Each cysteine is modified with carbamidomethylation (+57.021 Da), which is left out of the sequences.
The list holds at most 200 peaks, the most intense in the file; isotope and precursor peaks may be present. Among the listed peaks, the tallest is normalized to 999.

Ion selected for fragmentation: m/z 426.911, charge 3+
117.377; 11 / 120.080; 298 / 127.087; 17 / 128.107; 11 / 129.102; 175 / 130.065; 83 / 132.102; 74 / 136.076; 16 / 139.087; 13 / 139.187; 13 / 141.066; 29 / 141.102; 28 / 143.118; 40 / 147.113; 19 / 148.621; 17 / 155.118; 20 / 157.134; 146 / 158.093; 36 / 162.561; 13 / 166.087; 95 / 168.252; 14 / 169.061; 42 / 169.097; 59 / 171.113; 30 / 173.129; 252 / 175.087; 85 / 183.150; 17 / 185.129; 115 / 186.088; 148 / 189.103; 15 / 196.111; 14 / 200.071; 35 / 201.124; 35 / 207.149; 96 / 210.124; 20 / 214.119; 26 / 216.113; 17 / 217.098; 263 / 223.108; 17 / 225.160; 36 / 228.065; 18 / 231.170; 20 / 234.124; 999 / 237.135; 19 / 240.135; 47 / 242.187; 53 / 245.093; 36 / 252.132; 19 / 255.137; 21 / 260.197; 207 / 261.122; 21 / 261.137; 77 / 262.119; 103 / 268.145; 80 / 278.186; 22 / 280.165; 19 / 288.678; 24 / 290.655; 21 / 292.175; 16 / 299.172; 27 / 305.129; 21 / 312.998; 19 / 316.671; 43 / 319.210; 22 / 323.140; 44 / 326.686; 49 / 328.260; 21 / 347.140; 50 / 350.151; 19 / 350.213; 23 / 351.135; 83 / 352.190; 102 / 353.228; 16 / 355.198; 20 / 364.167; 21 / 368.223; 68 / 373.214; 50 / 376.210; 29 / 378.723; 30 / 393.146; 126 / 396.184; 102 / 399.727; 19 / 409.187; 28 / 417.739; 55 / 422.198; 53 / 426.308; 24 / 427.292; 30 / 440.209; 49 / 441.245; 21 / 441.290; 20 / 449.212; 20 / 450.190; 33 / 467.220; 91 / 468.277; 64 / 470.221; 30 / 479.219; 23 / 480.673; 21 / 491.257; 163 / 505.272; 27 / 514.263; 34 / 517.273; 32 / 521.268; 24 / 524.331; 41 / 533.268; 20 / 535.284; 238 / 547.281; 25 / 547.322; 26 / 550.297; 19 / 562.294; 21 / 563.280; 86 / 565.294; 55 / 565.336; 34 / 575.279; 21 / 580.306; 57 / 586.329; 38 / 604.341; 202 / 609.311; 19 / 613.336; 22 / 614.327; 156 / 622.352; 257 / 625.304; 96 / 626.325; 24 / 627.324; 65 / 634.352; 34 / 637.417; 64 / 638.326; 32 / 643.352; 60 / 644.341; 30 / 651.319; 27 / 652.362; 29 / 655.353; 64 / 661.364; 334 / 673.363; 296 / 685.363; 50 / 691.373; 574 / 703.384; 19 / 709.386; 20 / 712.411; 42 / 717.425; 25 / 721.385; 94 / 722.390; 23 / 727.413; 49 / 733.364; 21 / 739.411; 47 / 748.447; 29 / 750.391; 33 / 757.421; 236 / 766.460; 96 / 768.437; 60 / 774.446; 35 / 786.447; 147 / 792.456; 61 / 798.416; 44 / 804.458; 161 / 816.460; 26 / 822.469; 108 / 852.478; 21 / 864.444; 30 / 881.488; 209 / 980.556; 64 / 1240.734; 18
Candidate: LANVDEIRHVL
ID confidence: probable
Modifications: none
Molecular formula: C56H95N17O17
Share of listed intensity explained: 8%
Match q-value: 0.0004
Precursor neutral mass: 1277.711 Da
Order not shown by the fragments: L1-A2, R8-H9
Peak annotations:
- y7, 881.49
- a2, 157.13
- b2, 185.13
- y6, 766.46
- y1, 132.10
- y8, 980.56
- y5, 637.42
- y4, 524.33
- y6-H2O, 748.45
- b3, 299.17
- y5^2, 319.21
- y7^2, 441.25
- y2, 231.17

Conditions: Organism: Caenorhabditis elegans. Sample conditions: strain: syp-4::ha(ie29); gfp::cosa-1(meIs8); genotype: HA-tagged SYP-4, GFP-tagged COSA-1; material: meiotic nuclei from germline; time: young adult (48 hours after L1); medium: peptone-enriched nematode growth medium with E. coli OP50; treatment: bait: anti-HA antibody (SYP-4::HA); extract: anti-HA immunoprecipitation, in-gel digestion. Digest: chymotrypsin.